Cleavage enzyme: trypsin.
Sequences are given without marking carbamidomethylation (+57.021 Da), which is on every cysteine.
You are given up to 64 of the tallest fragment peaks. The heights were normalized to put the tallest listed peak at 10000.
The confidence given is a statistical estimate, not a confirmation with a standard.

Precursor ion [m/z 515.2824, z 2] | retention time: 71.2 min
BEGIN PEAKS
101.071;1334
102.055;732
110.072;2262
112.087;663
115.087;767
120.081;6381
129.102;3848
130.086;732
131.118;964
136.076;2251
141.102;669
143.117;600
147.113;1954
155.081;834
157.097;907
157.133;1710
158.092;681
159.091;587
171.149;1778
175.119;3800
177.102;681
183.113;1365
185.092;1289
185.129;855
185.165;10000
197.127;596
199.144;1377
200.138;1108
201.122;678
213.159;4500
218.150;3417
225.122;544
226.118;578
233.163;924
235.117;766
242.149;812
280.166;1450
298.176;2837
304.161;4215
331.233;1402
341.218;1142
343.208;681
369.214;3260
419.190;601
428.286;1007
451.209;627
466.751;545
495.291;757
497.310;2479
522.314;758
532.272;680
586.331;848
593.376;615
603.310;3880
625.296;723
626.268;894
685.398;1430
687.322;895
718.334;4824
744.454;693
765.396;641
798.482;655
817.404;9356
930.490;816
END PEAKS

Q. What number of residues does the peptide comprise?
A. A total of 9 residues.

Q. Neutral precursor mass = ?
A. 1028.550 Da, which is the difference m/z − 1.00728 multiplied by 2.

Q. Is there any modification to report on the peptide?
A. No reportable modification.

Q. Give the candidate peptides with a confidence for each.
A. VIVDALDER
Certainty: 99%
Could also be: nothing close

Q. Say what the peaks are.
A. 102.055: imm. E; 112.087: imm. R-NH3; 158.092: y1-NH3; 175.119: y1; 185.165: a2; 213.159: b2; 304.161: y2; 419.190: y3; 532.272: y4; 603.310: y5; 718.334: y6; 817.404: y7; 930.490: y8

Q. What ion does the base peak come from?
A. The peak at m/z 185.165 belongs to a2, i.e. the first 2 residues (VI), charge 1+, minus CO.

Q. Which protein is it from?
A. Tripartite motif-containing protein 29 (Trim29, Q8R2Q0), residues 345 to 353.